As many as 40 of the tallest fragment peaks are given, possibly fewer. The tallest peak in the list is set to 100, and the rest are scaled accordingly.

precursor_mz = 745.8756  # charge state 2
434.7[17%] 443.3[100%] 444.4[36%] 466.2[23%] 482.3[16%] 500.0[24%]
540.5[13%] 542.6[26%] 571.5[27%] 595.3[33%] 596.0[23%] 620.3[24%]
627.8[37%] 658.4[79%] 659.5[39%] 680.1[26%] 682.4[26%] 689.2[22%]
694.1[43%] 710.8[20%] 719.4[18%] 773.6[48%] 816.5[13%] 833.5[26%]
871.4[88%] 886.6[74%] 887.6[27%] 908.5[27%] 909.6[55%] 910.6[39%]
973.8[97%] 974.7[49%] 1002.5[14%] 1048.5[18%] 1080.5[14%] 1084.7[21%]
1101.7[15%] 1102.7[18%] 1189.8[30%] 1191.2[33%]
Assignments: 443.3 y4, 571.5 y5 +K, 658.4 y6 +S, 773.6 y7 +D, 886.6 y8 +L, 973.8 y9 +S, 1101.7 y10 +Q, 689.2 y13 2+ +STS, 833.5 b8, 1048.5 b10 +SK, 1084.7 y10-NH3, 542.6 y10-H2O 2+, 680.1 y13-H2O 2+, 816.5 b8-NH3, 444.4 y4 iso1, 659.5 y6 iso1, 887.6 y8 iso1, 974.7 y9 iso1
Best candidate: NSTSQSLDSKPQAK
Probability correct: 0.99
Molecular formula: C60H103N19O25
Theoretical neutral mass: 1489.7372 Da
Error: -0.4 ppm
Matched intensity: 54%
Species: Mus musculus
Measured neutral mass: 1489.737 Da

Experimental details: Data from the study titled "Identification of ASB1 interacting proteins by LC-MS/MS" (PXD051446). Species sampled: Mus musculus. Proteins interacting with ASB1 (ankyrin repeat and SOCS box-containing 1) in mouse testes were identified by immunoprecipitation with an anti-ASB1 antibody followed by LC-MS/MS and label-free quantification. Two independent IP repeats were analysed. Sample conditions: material: testis; treatment: anti-ASB1 immunoprecipitation; extract: immunoprecipitate, in-gel tryptic digest. enzyme=trypsin. Instrument for these spectra: LTQ Orbitrap Velos. Expect fragment mass errors of up to 0.5 m/z.